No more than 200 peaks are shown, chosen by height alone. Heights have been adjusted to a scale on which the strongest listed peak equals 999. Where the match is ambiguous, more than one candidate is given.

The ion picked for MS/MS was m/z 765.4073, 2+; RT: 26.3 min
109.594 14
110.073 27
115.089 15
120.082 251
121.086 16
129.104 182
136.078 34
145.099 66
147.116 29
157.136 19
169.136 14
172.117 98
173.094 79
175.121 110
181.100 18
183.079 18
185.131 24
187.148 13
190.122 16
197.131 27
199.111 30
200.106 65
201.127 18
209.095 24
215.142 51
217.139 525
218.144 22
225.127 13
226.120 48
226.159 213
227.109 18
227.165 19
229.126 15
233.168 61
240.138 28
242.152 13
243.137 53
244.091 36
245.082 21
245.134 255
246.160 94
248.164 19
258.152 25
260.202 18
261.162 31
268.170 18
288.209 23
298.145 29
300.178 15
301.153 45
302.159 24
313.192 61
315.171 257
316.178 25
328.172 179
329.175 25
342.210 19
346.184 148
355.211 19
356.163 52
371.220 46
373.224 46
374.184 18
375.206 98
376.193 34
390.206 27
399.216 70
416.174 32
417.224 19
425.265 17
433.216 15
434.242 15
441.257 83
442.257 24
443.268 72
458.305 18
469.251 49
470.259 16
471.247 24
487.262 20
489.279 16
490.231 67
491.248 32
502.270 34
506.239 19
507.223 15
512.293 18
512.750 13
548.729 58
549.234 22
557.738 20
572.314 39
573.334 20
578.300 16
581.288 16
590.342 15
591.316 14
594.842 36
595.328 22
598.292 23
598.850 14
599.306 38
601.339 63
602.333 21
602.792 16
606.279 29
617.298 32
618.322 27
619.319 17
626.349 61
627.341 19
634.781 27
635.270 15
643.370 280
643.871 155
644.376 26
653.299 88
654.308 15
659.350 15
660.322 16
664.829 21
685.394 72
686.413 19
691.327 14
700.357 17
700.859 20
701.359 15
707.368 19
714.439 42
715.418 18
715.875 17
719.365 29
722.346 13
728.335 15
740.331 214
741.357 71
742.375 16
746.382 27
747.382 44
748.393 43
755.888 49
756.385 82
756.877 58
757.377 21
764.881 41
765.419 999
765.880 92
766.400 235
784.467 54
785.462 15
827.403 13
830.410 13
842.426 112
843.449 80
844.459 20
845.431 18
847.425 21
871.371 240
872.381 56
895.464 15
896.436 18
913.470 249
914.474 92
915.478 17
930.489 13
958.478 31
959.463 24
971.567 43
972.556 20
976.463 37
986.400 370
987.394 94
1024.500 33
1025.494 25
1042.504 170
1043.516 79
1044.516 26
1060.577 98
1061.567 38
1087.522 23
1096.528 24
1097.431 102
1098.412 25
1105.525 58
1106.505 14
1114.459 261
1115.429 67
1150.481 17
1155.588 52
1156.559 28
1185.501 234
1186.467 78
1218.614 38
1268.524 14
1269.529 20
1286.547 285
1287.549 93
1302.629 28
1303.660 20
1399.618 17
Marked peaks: 315.171 y3 +PQA, 443.268 y4 +K, 572.314 y5 +E, 685.394 y6 +I, 784.467 y7 +V, 1060.577 y9 +FE, 594.842 y10 2+ +K, 643.370 y11 2+ +P, 245.082 b2 +ED, 617.298 b5 +PKF, 845.431 b7 +EV, 1087.522 b9 +IE, 200.106 y2-H2O, 298.145 y3-NH3, 728.335 b6-H2O, 827.403 b7-H2O, 471.247 b8-NH3 2+, 599.306 b10-H2O 2+, 756.385 parent-H2O 2+, 756.877 parent-NH3 2+, 120.082 F immonium, 121.086 F immonium isotope, 643.871 y11 2+ isotope, 644.376 y11 2+ 2nd isotope, 757.377 parent-NH3 2+ isotope
Plausible peptides:
1) EDPKFEVIEKPQA: 0.99
Modifications: none
Monoisotopic mass: 1528.7773 Da
Precursor error: +14.8 ppm
Intensity explained: 15%
Source protein: ATP synthase peripheral stalk subunit F6, mitochondrial (ATP5PF, P18859)
Location: 96-108
Organism: Homo sapiens
Measured neutral mass: 1528.800 Da
Order not shown by the fragments: E1-D2, P11-A13

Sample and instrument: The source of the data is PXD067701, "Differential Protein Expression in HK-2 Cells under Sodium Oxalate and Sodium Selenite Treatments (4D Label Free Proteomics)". The sample was taken from Homo sapiens. Proteins were digested with trypsin. Measured on Q Exactive (HCD).